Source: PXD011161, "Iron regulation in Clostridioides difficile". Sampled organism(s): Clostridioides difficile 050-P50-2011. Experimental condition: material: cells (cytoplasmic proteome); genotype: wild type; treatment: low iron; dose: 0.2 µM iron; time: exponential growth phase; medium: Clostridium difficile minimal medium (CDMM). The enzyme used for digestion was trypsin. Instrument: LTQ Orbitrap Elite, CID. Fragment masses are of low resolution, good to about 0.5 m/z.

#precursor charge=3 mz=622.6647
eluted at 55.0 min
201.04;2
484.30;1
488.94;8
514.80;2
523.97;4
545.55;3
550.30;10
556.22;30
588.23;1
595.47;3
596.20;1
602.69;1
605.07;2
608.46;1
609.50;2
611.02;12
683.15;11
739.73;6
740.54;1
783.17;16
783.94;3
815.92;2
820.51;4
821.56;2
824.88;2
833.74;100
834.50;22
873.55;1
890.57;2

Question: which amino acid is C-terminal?
Lysine (K).

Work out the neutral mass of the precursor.
Multiplying (m/z − 1.00728) by 3 gives a neutral mass of 1864.972 Da.

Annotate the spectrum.
  201.04 b2
  488.94 y8^2
  523.97 b9^2
  545.55 y9^2
  550.30 y14-18^3
  556.22 y14^3
  609.50 y10^2
  683.15 y11^2
  739.73 y12^2
  783.17 y13^2
  820.51 y7
  821.56 y7 M+1
  833.74 y14^2
  890.57 b8

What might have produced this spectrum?
SITSLM(ox)QIRPDYANLK [very strong]

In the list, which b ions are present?
b2, b8 and b9.

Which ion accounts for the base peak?
m/z 833.74 represents y14^2, namely the last 14 residues (TSLMQIRPDYANLK), charge 2+.

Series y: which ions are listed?
y7, y8, y9, y10, y11, y12, y13 and y14.